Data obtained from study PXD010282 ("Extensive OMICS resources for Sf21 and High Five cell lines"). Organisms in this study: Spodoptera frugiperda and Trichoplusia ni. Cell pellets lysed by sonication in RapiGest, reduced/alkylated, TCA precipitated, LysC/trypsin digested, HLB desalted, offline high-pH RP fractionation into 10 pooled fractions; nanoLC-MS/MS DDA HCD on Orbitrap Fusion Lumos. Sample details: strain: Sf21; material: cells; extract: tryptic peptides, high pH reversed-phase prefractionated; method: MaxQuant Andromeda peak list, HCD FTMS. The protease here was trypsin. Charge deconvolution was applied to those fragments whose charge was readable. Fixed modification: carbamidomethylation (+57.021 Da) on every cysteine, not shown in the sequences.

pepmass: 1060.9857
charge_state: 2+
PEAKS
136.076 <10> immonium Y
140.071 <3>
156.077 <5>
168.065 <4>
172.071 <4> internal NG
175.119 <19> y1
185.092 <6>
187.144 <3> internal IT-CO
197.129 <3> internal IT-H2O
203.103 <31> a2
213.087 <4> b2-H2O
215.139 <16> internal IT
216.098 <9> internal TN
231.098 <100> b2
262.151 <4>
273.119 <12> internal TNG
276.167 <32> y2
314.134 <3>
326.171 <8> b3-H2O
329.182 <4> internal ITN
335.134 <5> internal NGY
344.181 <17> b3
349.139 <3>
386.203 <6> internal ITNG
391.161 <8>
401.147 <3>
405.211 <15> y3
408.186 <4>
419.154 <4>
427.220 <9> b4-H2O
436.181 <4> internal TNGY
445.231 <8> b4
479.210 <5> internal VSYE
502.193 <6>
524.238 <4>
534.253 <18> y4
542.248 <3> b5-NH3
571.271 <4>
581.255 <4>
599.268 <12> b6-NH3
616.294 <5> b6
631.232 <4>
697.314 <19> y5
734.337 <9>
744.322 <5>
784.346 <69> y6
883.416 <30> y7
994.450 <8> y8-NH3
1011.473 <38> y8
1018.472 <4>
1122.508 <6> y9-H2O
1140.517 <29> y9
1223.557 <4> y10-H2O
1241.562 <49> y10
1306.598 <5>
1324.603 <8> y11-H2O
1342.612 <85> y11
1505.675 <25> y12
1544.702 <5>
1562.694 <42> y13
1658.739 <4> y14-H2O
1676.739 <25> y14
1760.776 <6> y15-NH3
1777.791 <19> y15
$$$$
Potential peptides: {"TEITNGYTTEQVSYEETR": "confident"}
Modified residues: none
Elemental formula: C89H137N23O37
Calculated monoisotopic mass: 2119.9546 Da
Share of listed intensity explained: 90%
Bonds covered: 16 of 17
Protein match: SFRICE_019291 (SFRICE_019291, A0A2H1V9M3)
Stretches of unproven order: T1-E2